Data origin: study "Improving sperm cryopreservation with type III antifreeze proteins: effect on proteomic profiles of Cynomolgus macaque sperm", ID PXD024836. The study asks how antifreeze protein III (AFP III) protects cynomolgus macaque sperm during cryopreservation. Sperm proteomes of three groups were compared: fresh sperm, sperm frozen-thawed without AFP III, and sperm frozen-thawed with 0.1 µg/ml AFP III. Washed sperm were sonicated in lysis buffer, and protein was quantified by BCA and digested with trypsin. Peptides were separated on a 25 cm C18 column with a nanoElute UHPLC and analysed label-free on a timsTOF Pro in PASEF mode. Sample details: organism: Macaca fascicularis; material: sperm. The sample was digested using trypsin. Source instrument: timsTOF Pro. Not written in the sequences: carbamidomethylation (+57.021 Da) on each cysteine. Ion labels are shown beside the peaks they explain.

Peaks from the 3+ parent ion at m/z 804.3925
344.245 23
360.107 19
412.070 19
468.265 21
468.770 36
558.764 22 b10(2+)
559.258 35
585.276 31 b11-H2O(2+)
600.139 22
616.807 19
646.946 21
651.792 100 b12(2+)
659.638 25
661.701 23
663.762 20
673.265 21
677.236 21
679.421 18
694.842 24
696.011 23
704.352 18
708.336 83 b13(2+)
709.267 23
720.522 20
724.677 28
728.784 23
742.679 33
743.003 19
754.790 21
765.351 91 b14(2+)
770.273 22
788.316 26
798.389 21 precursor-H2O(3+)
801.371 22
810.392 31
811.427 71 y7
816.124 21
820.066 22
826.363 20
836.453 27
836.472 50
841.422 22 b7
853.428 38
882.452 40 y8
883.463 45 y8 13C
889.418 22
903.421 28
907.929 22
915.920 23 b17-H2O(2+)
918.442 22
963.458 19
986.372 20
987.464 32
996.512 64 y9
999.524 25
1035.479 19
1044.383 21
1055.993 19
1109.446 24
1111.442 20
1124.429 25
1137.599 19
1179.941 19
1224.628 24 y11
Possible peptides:
- (pyro)-QLTLQHHMGSADLNATFYGPVK (prob. 0.90)
Modified residues: cyclisation to pyroglutamate on the N-terminus | Formula: C108H163N29O32S | Theoretical neutral mass: 2410.1740 Da | Error: -7.6 ppm | Intensity explained: 34% | Bonds covered: 7 of 21 | Measured neutral mass: 2410.156 Da | Stretches of unproven order: Q1-H7, M8-S10, T16-K22